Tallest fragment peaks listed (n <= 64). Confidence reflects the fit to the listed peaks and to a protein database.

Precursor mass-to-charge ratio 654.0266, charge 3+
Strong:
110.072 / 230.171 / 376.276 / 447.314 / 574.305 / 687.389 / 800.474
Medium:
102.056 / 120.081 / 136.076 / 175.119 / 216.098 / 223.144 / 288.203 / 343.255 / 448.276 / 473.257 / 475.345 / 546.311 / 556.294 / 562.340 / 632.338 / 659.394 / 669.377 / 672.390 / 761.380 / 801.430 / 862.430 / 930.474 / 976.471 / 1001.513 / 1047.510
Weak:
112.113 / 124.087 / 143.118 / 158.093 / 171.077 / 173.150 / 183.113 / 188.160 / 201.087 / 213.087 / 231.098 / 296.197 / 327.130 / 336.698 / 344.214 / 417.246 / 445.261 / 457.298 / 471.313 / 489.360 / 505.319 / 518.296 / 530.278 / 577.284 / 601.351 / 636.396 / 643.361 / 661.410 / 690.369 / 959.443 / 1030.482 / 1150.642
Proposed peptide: (tmt)-NETIILANTENTELR (prob. 0.99)
Modifications: a TMT 6/10/11-plex tag on the N-terminus
Molecular formula: C80[13C]4H143N22[15N]O30
Precursor mass error: +5.3 ppm
Matched intensity: 55%
Bonds covered: 14 of 14
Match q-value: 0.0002
Measured neutral mass: 1959.058 Da
Fragment assignments: 687.389 is b4+; 230.171 is whole tag; 574.305 is b3+; 800.474 is b5+; 175.119 is y1+; 102.056 is immonium E; 473.257 is b2+; 288.203 is y2+; 659.394 is a4+; 556.294 is b3-H2O+; 632.338 is y5+; 1047.510 is y9+; 761.380 is y6+; 669.377 is b4-H2O+; 976.471 is y8+; 216.098 is int(NT); 862.430 is y7+; 546.311 is a3+; 158.093 is y1-NH3+; 344.214 is b1+; 1030.482 is y9-NH3+; 959.443 is y8-NH3+; 213.087 is int(ET-H2O); 231.098 is int(ET); 445.261 is a2+; 518.296 is y4+; 417.246 is y3+

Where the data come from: Derived from Mus musculus. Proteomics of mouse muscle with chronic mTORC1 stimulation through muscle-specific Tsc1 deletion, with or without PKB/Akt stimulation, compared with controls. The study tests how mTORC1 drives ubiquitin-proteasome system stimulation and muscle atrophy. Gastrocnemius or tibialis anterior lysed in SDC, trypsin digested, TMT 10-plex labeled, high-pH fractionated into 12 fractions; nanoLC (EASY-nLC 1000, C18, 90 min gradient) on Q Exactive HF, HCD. Conditions of this sample: material: skeletal muscle. Cleavage enzyme: trypsin. Which instrument? Q Exactive HF.